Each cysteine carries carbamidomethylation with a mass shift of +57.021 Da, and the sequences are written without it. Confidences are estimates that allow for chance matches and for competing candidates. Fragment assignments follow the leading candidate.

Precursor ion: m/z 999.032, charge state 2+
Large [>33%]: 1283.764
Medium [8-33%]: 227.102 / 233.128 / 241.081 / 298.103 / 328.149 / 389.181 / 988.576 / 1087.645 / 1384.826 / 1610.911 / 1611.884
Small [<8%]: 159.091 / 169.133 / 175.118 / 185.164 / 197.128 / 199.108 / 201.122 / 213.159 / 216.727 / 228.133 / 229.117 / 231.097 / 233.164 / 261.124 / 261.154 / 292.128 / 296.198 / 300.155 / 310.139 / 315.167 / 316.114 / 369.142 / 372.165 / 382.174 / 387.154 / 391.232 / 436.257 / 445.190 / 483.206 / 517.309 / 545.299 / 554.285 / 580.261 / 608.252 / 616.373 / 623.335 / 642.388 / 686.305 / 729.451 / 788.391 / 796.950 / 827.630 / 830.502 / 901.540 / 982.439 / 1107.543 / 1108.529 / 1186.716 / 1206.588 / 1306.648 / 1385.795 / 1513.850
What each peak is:
m/z 175.118: y1 +R
m/z 517.309: y5
m/z 616.373: y6 +V
m/z 729.451: y7 +I
m/z 830.502: y8 +T
m/z 901.540: y9 +A
m/z 988.576: y10 +S
m/z 1087.645: y11 +V
m/z 1186.716: y12 +V
m/z 1283.764: y13 +P
m/z 642.388: y13²⁺
m/z 1384.826: y14 +T
m/z 1513.850: y15 +E
m/z 1610.911: y16 +P
m/z 316.114: b3 +EEG
m/z 387.154: b4 +A
m/z 796.950: y16-H2O²⁺
m/z 241.081: b2-H2O
m/z 298.103: b3-H2O
m/z 369.142: b4-H2O
m/z 231.097: a2
m/z 169.133: int PV-CO
m/z 185.164: int IV-CO
m/z 197.128: int PV
m/z 199.108: int TP
m/z 213.159: int IV
m/z 227.102: int PE
m/z 296.198: int PVV
m/z 310.139: int PET-H2O
m/z 328.149: int PET
m/z 623.335: int PETPVV
Possible identities:
- EEGAPETPVVSATIVGTLAR	very high, 99%
Backbone bonds with an ion: 14 of 19
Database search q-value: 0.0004
Protein match: Plectin (Plec, P30427)
Neutral mass: 1996.049 Da
Order not fixed by the main ion series: E1-G3, G16-A19

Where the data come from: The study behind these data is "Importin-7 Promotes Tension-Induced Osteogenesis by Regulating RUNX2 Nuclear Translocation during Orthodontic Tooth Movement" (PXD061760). Organism of origin: Rattus norvegicus. Sample details: material: bone marrow mesenchymal stem cells (lysate); pull-down: anti-IPO7 antibody; extract: immunoprecipitate. Digestion was done with trypsin. Tandem mass spectra were obtained on Q Exactive. The software merged each recognised isotope cluster into one peak at charge 1.